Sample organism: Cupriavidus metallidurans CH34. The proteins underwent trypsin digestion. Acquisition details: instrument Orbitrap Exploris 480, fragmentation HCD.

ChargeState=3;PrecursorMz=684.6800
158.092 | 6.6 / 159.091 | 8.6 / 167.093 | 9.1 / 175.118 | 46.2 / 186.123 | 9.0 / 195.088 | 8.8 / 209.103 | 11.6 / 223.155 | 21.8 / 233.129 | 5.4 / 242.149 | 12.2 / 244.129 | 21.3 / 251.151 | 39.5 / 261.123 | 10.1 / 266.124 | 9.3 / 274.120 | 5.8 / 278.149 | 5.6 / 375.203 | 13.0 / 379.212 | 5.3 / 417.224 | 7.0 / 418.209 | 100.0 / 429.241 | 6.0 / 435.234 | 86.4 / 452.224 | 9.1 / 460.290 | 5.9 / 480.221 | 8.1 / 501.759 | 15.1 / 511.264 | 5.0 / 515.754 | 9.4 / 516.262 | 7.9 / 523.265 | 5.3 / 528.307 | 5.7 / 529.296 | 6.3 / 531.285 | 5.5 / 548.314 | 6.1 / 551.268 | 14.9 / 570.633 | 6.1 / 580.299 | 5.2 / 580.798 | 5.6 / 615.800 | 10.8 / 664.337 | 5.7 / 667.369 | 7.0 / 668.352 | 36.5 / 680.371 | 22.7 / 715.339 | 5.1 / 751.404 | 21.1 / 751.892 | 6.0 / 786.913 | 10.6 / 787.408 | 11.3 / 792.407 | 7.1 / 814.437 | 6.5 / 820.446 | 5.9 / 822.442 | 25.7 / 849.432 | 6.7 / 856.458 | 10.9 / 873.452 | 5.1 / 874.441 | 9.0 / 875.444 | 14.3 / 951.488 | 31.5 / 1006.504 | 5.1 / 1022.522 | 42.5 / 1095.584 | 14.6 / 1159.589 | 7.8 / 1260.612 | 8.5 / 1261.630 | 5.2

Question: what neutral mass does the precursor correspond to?
The neutral mass is 2051.018 Da, from (m/z − 1.00728) × 3.

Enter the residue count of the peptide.
20 residues in total.

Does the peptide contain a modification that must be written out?
No, none.

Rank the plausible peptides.
GDIGHAIQTHAEAAGYSVVR (confidence 99%)

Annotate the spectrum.
158.092 [y1-NH3+] | 175.118 [y1+] | 266.124 [GHA internal] | 452.224 [a5+] | 460.290 [y4+] | 480.221 [b5+] | 515.754 [b10++] | 523.265 [a6+] | 551.268 [b6+] | 580.299 [y11++] | 580.798 [y11++ iso1] | 615.800 [b12++] | 664.337 [b7+] | 680.371 [y6+] | 715.339 [b15++] | 751.404 [y7+] | 786.913 [y15++] | 787.408 [y15++ iso1] | 792.407 [b8+] | 822.442 [y8+] | 875.444 [b9-H2O+] | 951.488 [y9+] | 1022.522 [y10+] | 1159.589 [y11+] | 1260.612 [y12+]

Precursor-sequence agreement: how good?
Theory gives m/z 684.6801; the error is then -0.1 ppm.

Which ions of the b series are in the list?
b5, b6, b7, b8, b10, b12 and b15.